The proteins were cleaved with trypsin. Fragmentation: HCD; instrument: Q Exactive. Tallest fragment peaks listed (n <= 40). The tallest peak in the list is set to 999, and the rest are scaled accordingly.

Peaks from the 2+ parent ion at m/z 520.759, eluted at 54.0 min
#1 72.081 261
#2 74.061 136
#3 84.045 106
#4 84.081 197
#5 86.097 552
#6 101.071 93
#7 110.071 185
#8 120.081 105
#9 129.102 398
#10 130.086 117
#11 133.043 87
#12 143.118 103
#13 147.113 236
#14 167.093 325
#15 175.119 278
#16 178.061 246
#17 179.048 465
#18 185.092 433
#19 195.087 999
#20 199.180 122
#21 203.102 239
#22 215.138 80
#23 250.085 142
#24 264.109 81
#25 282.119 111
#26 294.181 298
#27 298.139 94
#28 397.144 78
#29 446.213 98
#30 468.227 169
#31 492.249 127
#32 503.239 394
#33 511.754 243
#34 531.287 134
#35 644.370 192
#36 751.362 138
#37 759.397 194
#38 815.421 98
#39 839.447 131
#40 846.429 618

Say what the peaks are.
- y1 +R, 175.12
- y5, 531.29
- y6 +L, 644.37
- y7 +D, 759.40
- y8 +S, 846.43
- y9++ +H, 492.25
- b2 +GH, 195.09
- b3 +S, 282.12
- b4 +D, 397.14
- b3-H2O, 264.11
- a2, 167.09
- precursor-H2O++, 511.75
- Imm-V, 72.08
- Imm-E-H2O, 84.05
- Imm-L/I, 86.10
- Imm-H, 110.07

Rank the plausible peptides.
1) GHSDLGEAVR - 99%

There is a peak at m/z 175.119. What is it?
At m/z 175.119: y1, corresponding to the last residue (R), charge 1+.

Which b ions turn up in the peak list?
b2, b3 and b4.